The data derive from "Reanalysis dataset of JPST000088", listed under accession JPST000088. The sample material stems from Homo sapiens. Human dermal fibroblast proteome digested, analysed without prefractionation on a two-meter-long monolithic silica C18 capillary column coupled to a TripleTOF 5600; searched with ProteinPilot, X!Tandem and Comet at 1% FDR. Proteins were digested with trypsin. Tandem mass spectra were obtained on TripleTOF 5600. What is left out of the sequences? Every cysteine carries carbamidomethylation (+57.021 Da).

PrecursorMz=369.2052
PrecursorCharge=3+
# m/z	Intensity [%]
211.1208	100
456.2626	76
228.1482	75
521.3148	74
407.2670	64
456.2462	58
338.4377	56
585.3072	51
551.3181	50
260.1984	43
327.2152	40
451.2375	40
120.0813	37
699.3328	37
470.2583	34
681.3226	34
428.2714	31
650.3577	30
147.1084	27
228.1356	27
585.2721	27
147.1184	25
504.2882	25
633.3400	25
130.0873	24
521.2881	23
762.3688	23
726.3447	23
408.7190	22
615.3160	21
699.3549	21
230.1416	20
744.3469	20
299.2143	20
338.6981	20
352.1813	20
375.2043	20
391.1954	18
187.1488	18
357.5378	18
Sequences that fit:
1. ARVEENFLK | confident
Elemental formula: C49H80N14O15
Monoisotopic mass: 1104.5928 Da
Intensity explained: 51%
Bond coverage: 6 of 8
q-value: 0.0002
Protein: PAT complex subunit CCDC47 (CCDC47, Q96A33)
Order not shown by the fragments: A1-R2, L8-K9
Fragment matches: 211.1208 = b2-NH3 | 456.2626 = b4 | 228.1482 = b2 | 521.3148 = y4 | 407.2670 = y3 | 585.3072 = b5 | 260.1984 = y2 | 327.2152 = b3 | 120.0813 = imm F | 650.3577 = y5 | 504.2882 = y4-NH3 | 633.3400 = y5-NH3 | 130.0873 = y1-NH3 | 762.3688 = y6-NH3 | 699.3549 = b6 | 375.2043 = internal-NFL